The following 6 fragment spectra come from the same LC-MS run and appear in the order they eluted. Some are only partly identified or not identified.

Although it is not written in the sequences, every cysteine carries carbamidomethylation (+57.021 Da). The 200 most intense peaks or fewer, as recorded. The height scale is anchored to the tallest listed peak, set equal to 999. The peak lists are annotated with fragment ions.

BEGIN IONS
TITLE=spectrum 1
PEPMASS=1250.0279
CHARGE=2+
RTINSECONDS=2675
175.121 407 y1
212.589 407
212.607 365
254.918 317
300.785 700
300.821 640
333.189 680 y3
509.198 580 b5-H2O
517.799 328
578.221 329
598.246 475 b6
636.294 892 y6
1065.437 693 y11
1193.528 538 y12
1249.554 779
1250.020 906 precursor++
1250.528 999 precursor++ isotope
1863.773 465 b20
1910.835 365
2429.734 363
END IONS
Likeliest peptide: [-17.0265]-QQESAAGSSGAYADKGEAGDSTDSAR (confidence 0.60)

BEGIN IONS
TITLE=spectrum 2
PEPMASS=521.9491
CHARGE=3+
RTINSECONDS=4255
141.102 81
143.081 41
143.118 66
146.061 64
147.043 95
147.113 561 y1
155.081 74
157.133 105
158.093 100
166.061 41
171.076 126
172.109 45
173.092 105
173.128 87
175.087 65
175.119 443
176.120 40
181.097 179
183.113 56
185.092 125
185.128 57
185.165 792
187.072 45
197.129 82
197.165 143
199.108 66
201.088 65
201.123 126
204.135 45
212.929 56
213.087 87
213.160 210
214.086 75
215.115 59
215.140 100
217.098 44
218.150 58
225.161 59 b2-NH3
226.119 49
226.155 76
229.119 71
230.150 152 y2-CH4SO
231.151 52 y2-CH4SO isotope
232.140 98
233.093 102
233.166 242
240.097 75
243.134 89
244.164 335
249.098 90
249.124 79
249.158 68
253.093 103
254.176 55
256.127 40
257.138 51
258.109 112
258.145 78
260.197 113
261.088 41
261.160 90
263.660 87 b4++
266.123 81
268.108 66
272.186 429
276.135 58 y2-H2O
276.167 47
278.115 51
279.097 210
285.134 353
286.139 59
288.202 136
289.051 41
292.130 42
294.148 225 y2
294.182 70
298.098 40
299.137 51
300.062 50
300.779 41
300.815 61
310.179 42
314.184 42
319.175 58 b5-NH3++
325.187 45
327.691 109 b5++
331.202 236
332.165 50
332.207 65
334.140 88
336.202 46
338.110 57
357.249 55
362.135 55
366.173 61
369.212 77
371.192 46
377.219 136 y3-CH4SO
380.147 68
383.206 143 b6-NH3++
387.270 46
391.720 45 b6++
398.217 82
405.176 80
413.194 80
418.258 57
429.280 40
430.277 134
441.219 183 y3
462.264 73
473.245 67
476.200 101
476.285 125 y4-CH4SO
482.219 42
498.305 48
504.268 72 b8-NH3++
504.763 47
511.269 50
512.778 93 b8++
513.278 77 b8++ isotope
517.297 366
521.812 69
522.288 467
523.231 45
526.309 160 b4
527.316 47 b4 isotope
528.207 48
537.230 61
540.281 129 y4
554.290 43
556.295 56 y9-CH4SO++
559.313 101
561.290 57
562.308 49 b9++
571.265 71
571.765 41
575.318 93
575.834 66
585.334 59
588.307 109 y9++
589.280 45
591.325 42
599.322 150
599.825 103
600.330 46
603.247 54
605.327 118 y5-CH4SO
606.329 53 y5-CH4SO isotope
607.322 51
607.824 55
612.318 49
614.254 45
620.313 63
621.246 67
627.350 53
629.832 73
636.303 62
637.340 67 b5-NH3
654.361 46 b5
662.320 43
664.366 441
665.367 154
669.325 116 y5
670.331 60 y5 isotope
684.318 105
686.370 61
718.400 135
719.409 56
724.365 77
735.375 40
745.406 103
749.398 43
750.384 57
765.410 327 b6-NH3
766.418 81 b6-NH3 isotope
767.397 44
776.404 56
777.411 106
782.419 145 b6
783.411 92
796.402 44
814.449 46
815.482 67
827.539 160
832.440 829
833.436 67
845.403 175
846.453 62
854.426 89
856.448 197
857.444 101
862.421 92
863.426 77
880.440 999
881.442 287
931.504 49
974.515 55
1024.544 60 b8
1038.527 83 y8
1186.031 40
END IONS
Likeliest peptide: KIFHQQLEVFM[+15.9949]K (confidence 0.99)
Formula: C73H114N18O18S; Calculated mass: 1562.8279 Da

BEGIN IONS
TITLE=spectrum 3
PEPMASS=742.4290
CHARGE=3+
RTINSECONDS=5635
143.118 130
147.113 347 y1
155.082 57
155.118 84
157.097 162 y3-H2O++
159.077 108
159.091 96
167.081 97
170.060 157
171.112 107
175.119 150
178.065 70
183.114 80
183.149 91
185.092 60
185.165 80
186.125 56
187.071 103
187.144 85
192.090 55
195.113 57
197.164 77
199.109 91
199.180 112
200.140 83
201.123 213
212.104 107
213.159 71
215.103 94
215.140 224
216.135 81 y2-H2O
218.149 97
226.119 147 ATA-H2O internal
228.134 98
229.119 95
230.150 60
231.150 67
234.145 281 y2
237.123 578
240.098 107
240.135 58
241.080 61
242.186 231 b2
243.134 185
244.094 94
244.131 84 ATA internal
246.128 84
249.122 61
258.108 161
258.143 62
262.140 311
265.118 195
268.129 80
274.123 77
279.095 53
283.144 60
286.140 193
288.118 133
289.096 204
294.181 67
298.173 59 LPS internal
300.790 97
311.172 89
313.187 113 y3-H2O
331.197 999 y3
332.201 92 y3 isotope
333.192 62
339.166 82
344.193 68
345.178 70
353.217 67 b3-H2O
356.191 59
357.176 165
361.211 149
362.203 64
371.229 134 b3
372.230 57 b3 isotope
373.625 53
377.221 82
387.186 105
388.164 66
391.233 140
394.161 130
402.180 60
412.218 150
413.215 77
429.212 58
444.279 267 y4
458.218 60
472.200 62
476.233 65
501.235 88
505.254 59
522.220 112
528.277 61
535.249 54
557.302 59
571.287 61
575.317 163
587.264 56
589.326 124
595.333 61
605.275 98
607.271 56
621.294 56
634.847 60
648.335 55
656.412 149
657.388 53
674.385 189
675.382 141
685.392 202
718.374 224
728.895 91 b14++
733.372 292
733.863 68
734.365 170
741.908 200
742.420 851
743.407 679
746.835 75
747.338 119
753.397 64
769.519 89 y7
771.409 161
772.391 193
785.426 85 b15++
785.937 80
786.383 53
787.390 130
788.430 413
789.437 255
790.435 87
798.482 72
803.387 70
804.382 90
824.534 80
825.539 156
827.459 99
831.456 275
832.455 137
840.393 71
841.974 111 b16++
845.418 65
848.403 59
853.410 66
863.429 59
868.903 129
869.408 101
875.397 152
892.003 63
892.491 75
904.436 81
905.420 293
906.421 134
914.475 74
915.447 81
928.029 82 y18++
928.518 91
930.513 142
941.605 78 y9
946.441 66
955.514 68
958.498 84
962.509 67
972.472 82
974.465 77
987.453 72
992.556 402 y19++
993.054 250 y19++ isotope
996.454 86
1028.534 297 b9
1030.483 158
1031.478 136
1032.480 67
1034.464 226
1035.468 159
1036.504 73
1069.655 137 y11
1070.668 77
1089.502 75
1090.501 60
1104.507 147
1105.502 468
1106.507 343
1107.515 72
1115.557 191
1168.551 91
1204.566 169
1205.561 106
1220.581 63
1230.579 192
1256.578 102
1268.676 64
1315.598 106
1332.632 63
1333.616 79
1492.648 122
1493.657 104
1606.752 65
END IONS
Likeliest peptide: LKEATIQEDKGATAILVLPSK (confidence 0.99)
Formula: C99H173N25O32; Calculated mass: 2224.2678 Da

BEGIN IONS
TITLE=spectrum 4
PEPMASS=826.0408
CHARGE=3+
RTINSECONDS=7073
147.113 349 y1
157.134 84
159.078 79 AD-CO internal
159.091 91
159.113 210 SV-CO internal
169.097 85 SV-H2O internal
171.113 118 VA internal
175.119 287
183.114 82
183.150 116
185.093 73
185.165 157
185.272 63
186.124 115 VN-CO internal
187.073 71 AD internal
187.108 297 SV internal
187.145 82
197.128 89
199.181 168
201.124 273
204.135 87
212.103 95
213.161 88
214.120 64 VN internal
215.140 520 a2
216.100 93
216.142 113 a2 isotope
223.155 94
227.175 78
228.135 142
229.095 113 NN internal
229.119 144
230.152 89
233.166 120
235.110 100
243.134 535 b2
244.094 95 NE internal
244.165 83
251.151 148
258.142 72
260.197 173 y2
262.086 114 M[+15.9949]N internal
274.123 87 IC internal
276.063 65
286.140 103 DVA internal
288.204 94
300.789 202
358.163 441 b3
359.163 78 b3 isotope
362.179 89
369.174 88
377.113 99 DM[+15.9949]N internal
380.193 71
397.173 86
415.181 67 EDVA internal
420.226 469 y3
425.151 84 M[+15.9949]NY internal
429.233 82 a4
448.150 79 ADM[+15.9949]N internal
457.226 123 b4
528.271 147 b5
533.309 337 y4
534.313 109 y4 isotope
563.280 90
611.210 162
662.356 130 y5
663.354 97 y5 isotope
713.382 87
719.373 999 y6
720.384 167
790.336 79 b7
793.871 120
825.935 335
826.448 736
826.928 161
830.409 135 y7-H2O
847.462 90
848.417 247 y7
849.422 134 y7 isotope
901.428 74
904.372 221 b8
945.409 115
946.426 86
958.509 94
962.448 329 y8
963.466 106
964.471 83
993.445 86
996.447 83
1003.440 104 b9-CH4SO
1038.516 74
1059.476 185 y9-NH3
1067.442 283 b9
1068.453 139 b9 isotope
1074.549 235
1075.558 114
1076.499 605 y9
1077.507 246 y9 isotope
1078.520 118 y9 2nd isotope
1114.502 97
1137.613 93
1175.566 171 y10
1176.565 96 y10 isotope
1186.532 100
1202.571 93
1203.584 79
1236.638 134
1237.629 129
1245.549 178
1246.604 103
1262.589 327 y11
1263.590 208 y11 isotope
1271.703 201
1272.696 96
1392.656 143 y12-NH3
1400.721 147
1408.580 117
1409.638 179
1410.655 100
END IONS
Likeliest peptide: LEDVADM[+15.9949]NYFSVNNEGEICIK (confidence 0.99)
Formula: C105H162N26O39S2; Calculated mass: 2475.0934 Da

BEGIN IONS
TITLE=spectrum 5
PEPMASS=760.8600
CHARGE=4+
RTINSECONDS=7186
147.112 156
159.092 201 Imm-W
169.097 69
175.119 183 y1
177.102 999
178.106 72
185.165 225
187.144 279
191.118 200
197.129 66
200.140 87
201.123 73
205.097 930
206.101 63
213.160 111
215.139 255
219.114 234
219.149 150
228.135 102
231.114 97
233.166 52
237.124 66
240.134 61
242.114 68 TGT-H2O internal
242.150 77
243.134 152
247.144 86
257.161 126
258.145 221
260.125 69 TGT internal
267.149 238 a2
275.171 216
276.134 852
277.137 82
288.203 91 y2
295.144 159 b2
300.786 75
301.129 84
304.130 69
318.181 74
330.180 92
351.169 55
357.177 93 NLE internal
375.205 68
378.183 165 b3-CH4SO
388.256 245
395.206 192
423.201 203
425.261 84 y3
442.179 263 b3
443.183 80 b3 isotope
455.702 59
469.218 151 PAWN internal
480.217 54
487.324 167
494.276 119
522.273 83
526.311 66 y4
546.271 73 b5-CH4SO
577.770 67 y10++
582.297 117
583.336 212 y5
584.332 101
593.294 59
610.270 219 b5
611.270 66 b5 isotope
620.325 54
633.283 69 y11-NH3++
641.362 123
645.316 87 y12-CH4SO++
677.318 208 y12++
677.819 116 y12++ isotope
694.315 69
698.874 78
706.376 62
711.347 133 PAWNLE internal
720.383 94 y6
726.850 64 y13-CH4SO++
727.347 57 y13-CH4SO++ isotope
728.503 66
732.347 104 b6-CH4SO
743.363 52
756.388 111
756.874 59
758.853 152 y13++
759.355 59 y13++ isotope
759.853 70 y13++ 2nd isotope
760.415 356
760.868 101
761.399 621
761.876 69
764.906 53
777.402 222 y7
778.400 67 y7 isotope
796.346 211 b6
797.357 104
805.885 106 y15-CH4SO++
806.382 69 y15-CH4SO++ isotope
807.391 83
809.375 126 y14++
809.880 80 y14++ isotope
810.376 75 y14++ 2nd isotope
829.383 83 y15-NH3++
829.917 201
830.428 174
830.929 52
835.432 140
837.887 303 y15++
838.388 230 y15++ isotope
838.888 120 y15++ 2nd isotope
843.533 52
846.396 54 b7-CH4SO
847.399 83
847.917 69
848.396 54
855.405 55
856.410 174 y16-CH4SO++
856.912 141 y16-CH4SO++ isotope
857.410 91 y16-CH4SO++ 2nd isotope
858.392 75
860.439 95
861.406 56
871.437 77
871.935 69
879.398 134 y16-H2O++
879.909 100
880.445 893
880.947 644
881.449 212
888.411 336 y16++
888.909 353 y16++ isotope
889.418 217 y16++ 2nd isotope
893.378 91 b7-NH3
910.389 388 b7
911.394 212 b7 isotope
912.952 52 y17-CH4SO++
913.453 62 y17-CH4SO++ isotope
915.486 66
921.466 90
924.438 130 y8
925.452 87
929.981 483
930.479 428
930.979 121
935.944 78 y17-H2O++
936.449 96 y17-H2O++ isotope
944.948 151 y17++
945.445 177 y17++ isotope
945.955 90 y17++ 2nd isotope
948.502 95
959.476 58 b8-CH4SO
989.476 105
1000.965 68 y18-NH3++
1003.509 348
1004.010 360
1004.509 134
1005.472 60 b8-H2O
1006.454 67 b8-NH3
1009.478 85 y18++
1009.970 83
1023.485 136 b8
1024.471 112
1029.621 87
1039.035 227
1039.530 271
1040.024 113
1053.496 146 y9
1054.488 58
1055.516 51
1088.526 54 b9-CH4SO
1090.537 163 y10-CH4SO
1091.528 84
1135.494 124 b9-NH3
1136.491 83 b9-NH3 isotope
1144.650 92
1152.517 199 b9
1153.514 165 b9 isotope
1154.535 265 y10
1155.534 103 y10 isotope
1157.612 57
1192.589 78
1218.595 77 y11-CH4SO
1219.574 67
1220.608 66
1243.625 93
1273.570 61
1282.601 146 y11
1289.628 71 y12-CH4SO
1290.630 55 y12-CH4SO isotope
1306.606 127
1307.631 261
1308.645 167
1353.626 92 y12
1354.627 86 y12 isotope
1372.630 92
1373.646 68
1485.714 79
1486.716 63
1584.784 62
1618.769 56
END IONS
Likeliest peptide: FFM[+15.9949]PAWNLEITGTYAQTEM[+15.9949]GHGTHLR (confidence 0.99)
Formula: C136H198N36O40S2; Calculated mass: 3039.4007 Da

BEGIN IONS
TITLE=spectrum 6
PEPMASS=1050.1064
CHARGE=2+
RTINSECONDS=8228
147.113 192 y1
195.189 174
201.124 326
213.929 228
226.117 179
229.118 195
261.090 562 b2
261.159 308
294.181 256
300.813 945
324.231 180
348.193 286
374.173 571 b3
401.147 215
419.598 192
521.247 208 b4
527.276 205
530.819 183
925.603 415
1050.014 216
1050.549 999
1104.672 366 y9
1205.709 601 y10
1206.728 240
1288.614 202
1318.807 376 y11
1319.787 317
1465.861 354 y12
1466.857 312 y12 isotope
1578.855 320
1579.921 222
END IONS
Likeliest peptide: MELFLFLTTILQNFKLK (confidence 0.99)
Formula: C102H163N21O24S; Calculated mass: 2098.1901 Da

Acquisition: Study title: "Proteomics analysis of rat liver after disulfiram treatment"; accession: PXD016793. In terms of species, the sample is from Rattus norvegicus. The study asks how long-term dietary disulfiram changes the liver proteome in relation to its anti-obesity effects. Male Sprague-Dawley rats were fed standard diet alone or supplemented with a low or high dose of disulfiram for 12 weeks (8 per group). Livers were analysed by label-free proteomics. Sample conditions: strain: Sprague-Dawley; material: liver; treatment: none (standard diet alone); dose: 0 mg/kg body weight; medium: standard diet; time: 12 weeks. Proteins were digested with trypsin. Mass spectrometer Q Exactive, fragmentation HCD.